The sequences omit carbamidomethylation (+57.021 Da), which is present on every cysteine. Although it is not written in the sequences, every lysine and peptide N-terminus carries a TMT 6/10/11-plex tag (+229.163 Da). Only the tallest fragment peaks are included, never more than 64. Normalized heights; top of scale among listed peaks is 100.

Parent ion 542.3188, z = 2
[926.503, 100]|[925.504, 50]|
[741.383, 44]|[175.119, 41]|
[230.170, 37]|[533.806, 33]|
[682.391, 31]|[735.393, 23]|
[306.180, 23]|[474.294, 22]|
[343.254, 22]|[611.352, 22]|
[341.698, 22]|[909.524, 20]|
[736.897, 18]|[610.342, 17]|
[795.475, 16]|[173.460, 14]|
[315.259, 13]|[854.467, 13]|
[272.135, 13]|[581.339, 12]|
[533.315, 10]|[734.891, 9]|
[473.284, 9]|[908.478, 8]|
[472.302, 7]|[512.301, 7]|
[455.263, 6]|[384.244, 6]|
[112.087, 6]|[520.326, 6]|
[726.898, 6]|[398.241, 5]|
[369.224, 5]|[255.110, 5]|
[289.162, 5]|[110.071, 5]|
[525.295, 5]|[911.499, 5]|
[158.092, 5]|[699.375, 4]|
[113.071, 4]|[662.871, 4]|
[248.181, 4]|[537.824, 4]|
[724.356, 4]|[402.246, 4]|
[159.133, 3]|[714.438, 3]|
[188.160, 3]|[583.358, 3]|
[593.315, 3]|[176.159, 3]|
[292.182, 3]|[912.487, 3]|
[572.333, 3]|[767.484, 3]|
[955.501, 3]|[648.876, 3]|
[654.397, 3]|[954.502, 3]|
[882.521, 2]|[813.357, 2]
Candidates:
1. IMHAINR, very strong
Mods: only the fixed ones
Elemental formula: C44[13C]4H83N14[15N]O11S
Precursor mass error: +0.8 ppm
Explained intensity: 53%
From protein: Dipeptidyl peptidase 4 (DPP4, P27487)
Residues: 590-596
Protein's organism: Homo sapiens
Order taken from the database: none
Labelled peaks: {"175.12": "y1", "289.16": "y2", "402.25": "y3", "473.28": "y4", "610.34": "y5", "741.38": "y6", "343.25": "b1", "474.29": "b2", "611.35": "b3", "682.39": "b4", "341.70": "b4++", "795.48": "b5", "398.24": "b5++", "909.52": "b6", "455.26": "b6++", "158.09": "y1-NH3", "272.14": "y2-NH3", "593.32": "y5-NH3", "724.36": "y6-NH3", "315.26": "a1", "583.36": "a3", "654.40": "a4", "767.48": "a5", "533.32": "precursor-H2O++", "533.81": "precursor-NH3++", "110.07": "immonium H", "112.09": "immonium R-NH3", "230.17": "whole tag"}

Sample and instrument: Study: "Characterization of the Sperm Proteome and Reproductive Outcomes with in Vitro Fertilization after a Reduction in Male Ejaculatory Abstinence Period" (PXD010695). The sample material stems from Homo sapiens. Enzyme used for proteolysis: trypsin. Which instrument and fragmentation? Orbitrap Fusion and HCD.